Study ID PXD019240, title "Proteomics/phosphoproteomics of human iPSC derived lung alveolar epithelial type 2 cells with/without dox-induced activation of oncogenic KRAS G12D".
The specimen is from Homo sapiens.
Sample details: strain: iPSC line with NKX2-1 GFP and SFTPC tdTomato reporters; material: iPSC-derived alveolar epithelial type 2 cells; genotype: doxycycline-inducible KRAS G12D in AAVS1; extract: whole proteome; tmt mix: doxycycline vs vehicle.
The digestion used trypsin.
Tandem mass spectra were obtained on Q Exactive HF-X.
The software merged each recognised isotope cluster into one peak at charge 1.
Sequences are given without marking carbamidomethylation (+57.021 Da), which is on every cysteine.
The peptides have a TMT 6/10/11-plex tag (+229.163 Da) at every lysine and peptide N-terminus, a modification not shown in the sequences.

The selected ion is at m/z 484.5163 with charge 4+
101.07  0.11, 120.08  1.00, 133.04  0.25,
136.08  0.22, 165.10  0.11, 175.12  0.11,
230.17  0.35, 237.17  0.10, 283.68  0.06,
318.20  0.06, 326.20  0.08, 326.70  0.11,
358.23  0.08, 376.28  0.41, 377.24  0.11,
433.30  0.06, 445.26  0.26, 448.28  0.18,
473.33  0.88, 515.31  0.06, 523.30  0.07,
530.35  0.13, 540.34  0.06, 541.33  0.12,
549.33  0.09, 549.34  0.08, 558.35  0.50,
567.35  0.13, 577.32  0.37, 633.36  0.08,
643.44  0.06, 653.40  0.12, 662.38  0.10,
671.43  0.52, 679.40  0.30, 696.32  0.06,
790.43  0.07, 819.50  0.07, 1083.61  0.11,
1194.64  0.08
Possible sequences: {"FAEFQYLQPGPPRR": 0.90}
Modified residues: only the fixed ones; Calculated monoisotopic mass: 1934.0366 Da; Error: -0.2 ppm; Share of listed intensity explained: 41%; Bonds covered: 6 of 13; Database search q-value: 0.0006; Precursor neutral mass: 1934.036 Da
Marked peaks: 175.12 y1 +R, 679.40 y6, 1083.61 y9 +YLQ, 377.24 b1 +F, 448.28 b2 +A, 577.32 b3 +E, 662.38 y6-17, 790.43 y7-17, 1194.64 y10-17, 549.33 a3, 101.07 immonium Q, 120.08 immonium F, 136.08 immonium Y, 230.17 intact tag